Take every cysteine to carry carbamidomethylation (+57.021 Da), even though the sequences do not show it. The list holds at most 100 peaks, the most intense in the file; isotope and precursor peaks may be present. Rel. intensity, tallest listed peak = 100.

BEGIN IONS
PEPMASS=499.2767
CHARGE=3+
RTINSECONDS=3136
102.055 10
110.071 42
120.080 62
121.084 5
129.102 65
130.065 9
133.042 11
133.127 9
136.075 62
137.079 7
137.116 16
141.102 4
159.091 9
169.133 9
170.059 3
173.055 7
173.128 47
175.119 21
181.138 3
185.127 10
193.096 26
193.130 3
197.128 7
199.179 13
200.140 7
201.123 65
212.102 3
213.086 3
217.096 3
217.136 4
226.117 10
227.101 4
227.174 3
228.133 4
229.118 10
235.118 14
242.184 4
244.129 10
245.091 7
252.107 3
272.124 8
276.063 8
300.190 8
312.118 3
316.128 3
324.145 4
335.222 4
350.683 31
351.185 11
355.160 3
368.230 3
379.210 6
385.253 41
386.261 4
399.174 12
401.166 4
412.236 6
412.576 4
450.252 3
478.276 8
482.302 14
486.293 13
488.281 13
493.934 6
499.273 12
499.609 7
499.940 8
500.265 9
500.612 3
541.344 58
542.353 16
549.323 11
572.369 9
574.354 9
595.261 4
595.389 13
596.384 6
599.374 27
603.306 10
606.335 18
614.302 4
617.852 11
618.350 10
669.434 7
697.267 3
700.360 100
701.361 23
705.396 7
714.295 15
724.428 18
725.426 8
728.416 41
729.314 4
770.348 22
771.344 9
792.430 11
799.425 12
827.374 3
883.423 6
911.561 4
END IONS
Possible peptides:
#1 FNHWELKGVPIR 99%
Modifications: none | Calculated mass: 1494.8096 Da | Bonds covered: 9 of 11 | From protein: Bifunctional glutamate/proline--tRNA ligase (EPRS1, P07814) | Position in protein: 1355-1366 | Species: Homo sapiens | Observed mass: 1494.808 Da | Order not fixed by the main ion series: G8-V9, P10-I11
Labelled peaks: {"120.080": "F immonium", "541.344": "y5", "110.071": "H immonium", "385.253": "y3", "175.119": "y1", "714.295": "b5", "399.174": "b3", "499.273": "parent^3", "617.852": "y10^2", "549.323": "y9^2", "618.350": "y10^2 isotope", "102.055": "E immonium", "159.091": "W immonium", "499.940": "parent^3 2nd isotope", "499.609": "parent^3 isotope", "669.434": "y6", "245.091": "b2-NH3", "412.236": "y10^3", "121.084": "F immonium isotope", "911.561": "y8", "335.222": "y6^2", "193.130": "y3^2", "827.374": "b6", "697.267": "b5-NH3", "368.230": "y3-NH3", "450.252": "y11^3"}

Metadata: Derived from Homo sapiens. The sample: extract: whole proteome; method: triplex SILAC (light/medium/heavy), basic reversed-phase fractionation, Q Exactive; silac mix: light lenalidomide 1 uM, medium lenalidomide 10 uM, heavy DMSO; fraction: 17. The sample was digested using trypsin. The peptide ions were fragmented by HCD.